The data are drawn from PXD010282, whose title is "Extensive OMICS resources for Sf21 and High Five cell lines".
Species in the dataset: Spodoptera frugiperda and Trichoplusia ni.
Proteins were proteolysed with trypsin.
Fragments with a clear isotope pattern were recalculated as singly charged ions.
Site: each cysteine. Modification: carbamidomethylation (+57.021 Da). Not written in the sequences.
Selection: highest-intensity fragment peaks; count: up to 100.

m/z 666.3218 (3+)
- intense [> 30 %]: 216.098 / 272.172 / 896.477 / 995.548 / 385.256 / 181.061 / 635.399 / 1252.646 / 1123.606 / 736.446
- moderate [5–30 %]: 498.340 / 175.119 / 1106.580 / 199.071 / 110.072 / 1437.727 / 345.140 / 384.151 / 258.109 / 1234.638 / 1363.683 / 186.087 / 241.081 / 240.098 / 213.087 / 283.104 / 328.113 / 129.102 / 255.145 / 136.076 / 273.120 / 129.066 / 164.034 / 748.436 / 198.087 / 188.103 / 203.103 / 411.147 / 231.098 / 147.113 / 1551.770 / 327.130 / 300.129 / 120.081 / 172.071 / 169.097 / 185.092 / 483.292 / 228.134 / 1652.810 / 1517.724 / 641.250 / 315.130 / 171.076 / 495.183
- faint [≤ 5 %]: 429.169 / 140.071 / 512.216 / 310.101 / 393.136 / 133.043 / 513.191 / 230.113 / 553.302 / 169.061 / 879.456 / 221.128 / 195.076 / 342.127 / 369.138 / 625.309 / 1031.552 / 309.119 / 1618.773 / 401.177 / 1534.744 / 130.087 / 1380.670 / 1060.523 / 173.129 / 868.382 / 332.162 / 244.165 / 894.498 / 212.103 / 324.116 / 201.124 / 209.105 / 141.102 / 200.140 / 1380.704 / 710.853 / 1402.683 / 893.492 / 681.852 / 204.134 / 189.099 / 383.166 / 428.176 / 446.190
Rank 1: SQETNGQEQVCTHLLPR (secure, 99%)
Modified residues: only the fixed ones | Elemental formula: C81H133N27O30S | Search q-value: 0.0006 | Protein: Elongin-B (SFRICE_002759, A0A2H1WKS8) | Position in protein: 116-132 | Precursor neutral mass: 1995.944 Da | Order not shown by the fragments: S1-Q2
Fragment annotation: immonium H (110.07), immonium C(cam) (133.04), int. NG (172.07), y1 (175.12), int. GQ (186.09), a2 (188.10), b2-H2O (198.09), b2-NH3 (199.07), int. QV-CO (200.14), int. ET-CO (203.10), int. ET-H2O (213.09), b2 (216.10), int. QV (228.13), int. QE-CO (230.11), int. ET (231.10), int. QE-H2O (240.10), y2-NH3 (255.15), int. QE (258.11), y2 (272.17), int. TNG (273.12), int. NGQ (300.13), int. GQE (315.13), b3-H2O (327.13), b3-NH3 (328.11), b3 (345.14), y3 (385.26), int. TNGQ (401.18), b4-H2O (428.18), b4 (446.19), y4 (498.34), y9-H2O++ (553.30), y5 (635.40), y11-H2O++ (681.85), y12-NH3++ (710.85), y6 (736.45), y7-NH3 (879.46), y7 (896.48), y8 (995.55), y9-NH3 (1106.58), y9 (1123.61), y10-H2O (1234.64), y10 (1252.65), y11-NH3 (1363.68), y11 (1380.70), y12 (1437.73), y13-NH3 (1534.74), y13 (1551.77), y14 (1652.81)